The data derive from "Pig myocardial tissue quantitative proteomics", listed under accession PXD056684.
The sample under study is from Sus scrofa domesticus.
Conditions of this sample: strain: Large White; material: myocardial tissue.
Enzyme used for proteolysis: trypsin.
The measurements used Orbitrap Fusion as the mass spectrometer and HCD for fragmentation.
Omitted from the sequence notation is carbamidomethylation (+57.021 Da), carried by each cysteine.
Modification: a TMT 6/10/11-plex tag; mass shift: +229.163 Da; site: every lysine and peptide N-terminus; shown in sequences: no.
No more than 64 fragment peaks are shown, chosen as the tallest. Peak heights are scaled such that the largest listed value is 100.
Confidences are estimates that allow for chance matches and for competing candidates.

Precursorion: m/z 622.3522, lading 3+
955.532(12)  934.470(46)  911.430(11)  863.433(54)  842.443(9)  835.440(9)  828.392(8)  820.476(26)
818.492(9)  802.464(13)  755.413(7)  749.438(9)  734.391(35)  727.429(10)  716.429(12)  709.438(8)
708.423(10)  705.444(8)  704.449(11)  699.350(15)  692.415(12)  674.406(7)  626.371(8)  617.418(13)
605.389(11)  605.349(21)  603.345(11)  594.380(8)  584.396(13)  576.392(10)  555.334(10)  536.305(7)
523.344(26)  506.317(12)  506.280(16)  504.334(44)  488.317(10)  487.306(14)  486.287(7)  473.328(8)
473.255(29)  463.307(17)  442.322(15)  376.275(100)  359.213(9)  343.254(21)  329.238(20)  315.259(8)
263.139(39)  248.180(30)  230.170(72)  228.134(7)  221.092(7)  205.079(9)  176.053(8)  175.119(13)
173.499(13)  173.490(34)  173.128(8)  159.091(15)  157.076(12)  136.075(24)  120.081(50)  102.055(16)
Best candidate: EFVEEALNSLQK
P(correct): 0.99
Mods: only the fixed ones
Monoisotopic mass: 1864.0348 Da
Explained intensity: 45%
Bond coverage: 11 of 11
Observed mass: 1864.035 Da
Order not fixed by the main ion series: none
Peaks accounted for: y1 = 376.275, y2 = 504.334, y3 = 617.418, y4 = 704.449, y5 = 818.492, b1 = 359.213, b2 = 506.280, b3 = 605.349, b4 = 734.391, b5 = 863.433, b6 = 934.470, y2-NH3 = 487.306, a5 = 835.440, imm. E = 102.055, imm. F = 120.081, intact tag = 230.170